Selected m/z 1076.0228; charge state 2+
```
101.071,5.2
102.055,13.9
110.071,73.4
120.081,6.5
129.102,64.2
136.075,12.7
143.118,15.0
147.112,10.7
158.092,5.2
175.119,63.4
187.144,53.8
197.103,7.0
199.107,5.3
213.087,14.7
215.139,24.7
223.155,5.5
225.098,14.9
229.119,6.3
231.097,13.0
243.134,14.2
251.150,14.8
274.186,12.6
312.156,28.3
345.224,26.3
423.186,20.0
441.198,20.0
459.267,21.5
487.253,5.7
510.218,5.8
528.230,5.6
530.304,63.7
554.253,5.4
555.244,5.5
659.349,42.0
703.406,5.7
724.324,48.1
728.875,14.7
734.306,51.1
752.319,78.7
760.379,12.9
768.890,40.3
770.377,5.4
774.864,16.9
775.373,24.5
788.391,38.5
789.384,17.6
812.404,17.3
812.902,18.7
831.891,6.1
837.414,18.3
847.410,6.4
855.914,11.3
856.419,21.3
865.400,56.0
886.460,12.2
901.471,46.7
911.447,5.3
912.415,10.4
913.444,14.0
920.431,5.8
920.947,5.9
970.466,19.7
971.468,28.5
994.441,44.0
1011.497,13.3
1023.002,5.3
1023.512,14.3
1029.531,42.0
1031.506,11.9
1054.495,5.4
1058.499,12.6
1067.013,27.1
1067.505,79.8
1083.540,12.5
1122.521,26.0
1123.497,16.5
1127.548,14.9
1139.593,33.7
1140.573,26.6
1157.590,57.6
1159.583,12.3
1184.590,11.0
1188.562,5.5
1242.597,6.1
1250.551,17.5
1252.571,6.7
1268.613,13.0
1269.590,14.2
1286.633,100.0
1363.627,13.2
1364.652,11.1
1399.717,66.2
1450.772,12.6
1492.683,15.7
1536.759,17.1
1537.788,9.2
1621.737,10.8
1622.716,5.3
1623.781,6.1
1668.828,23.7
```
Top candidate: (-17.03)-QVTESSHLEQQLEEANAVR
Match probability: 0.99
Next best: -
PTMs: cyclisation to pyroglutamate on the N-terminus
Chemical formula: C89H143N27O35
Precursor error: +3.3 ppm
Protein match: Serine/threonine-protein kinase MRCK alpha (CDC42BPA, Q5VT25)
Matched peaks:
175.119 → y1+
274.186 → y2+
345.224 → y3+
459.267 → y4+
530.304 → y5+
659.349 → y6+
788.391 → y7+
901.471 → y8+
1029.531 → y9+
1157.590 → y10+
1286.633 → y11+
1399.717 → y12+
1536.759 → y13+
768.890 → y13++
1623.781 → y14+
812.404 → y14++
855.914 → y15++
920.431 → y16++
312.156 → b3+
441.198 → b4+
528.230 → b5+
752.319 → b7+
865.400 → b8+
994.441 → b9+
1122.521 → b10+
1250.551 → b11+
1363.627 → b12+
1492.683 → b13+
1621.737 → b14+
158.092 → y1-NH3+
770.377 → y7-H2O+
1139.593 → y10-H2O+
1140.573 → y10-NH3+
1268.613 → y11-H2O+
1269.590 → y11-NH3+
760.379 → y13-NH3++
911.447 → y16-H2O++
1011.497 → y18-H2O++
423.186 → b4-H2O+
510.218 → b5-H2O+
734.306 → b7-H2O+
724.324 → a7+
837.414 → a8+
1067.013 → prec-H2O++
1067.505 → prec-NH3++
197.103 → int SH-CO
213.087 → int TE-H2O
215.139 → int LE-CO
223.155 → int HL-CO
225.098 → int SH
231.097 → int TE
243.134 → int LE
251.150 → int HL
101.071 → imm Q
102.055 → imm E
110.071 → imm H
812.902 → y14++ isotope
856.419 → y15++ isotope

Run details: Taxon: Homo sapiens. Experimental condition: run type: fraction series; strain: MHCC97H; material: cells; health: hepatocellular carcinoma; method: Q Exactive, data-dependent LC-MS/MS. The spectra were recorded with HCD fragmentation.